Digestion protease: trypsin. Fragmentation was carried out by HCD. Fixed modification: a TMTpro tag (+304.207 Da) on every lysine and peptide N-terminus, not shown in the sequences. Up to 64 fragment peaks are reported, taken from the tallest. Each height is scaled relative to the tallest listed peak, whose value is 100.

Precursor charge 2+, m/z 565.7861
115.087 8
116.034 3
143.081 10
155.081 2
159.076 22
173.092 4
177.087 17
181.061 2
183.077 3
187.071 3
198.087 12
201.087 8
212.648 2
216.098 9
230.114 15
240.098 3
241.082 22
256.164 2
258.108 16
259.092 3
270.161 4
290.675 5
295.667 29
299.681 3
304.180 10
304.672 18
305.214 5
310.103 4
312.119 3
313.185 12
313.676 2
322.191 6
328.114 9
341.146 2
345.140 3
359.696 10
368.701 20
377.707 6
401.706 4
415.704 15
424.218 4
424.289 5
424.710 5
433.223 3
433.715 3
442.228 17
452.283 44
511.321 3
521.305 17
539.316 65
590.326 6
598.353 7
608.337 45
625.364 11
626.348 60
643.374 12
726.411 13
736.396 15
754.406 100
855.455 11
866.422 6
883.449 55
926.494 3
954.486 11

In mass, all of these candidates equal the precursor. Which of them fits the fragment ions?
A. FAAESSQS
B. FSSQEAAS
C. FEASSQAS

Pick B, FSSQEAAS.

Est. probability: 99%
Labelled peaks: {"internal AA-CO": 115.087, "internal AA": 143.081, "y2-H2O": 159.076, "internal EA-CO": 173.092, "y2": 177.087, "internal EA-H2O": 183.077, "internal SQ-H2O": 198.087, "internal EA": 201.087, "internal SQ": 216.098, "y3-H2O": 230.114, "internal QE-H2O": 240.098, "internal QE": 258.108, "tag ion": 305.214, "internal SQE": 345.140, "a1": 424.289, "b1": 452.283, "a2": 511.321, "b2-H2O": 521.305, "b2": 539.316, "a3": 598.353, "b3-H2O": 608.337, "b3": 626.348, "a4": 726.411, "b4-H2O": 736.396, "b4": 754.406, "a5": 855.455, "b5-NH3": 866.422, "b5": 883.449, "a6": 926.494, "b6": 954.486}